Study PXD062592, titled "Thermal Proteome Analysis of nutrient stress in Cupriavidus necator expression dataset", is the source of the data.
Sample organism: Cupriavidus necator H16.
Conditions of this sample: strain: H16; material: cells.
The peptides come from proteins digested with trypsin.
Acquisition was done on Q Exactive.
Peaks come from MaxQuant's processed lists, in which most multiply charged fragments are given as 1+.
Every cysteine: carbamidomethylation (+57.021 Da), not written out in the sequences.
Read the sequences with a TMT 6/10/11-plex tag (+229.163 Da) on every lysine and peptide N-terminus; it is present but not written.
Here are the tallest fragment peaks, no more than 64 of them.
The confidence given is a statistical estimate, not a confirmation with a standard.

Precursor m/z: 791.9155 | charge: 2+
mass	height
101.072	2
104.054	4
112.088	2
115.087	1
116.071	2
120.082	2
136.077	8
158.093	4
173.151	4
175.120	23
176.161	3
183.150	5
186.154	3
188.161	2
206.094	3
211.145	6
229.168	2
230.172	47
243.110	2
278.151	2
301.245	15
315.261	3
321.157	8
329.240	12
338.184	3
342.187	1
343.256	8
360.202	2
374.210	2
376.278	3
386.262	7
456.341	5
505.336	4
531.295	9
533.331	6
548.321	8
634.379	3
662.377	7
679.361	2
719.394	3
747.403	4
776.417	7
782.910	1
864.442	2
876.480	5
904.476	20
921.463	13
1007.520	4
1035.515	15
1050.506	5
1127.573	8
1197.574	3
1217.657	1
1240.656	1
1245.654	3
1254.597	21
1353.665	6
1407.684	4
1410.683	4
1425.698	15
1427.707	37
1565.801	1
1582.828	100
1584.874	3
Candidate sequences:
* VGFEGGQMPLYR [0.99]
Molecular formula: C69[13C]4H112N17[15N]O19S
Theoretical neutral mass: 1581.8176 Da
Bonds covered: 10 of 11
Protein's organism: Cupriavidus necator
Measured neutral mass: 1581.816 Da
Order not shown by the fragments: P9-L10
Ion assignments: imm(Q) = 101.07; imm(M) = 104.05; imm(R-NH3) = 112.09; imm(F) = 120.08; imm(Y) = 136.08; y1-NH3 = 158.09; y1 = 175.12; internal-PL-CO = 183.15; internal-PL = 211.15; tag ion = 230.17; internal-GGQ = 243.11; a1 = 301.25; y2-NH3 = 321.16; b1 = 329.24; y2 = 338.18; internal-MPL = 342.19; internal-PLY = 374.21; b2 = 386.26; a3 = 505.34; y4-NH3 = 531.30; b3 = 533.33; y4 = 548.32; a4 = 634.38; b4 = 662.38; y5 = 679.36; b5 = 719.39; b6 = 776.42; parent-H2O++ = 782.91; y7 = 864.44; a7 = 876.48; b7 = 904.48; y8 = 921.46; a8 = 1007.52; b8 = 1035.52; y9 = 1050.51; y10 = 1197.57; a10 = 1217.66; b10 = 1245.65; y11 = 1254.60; parent = 1582.83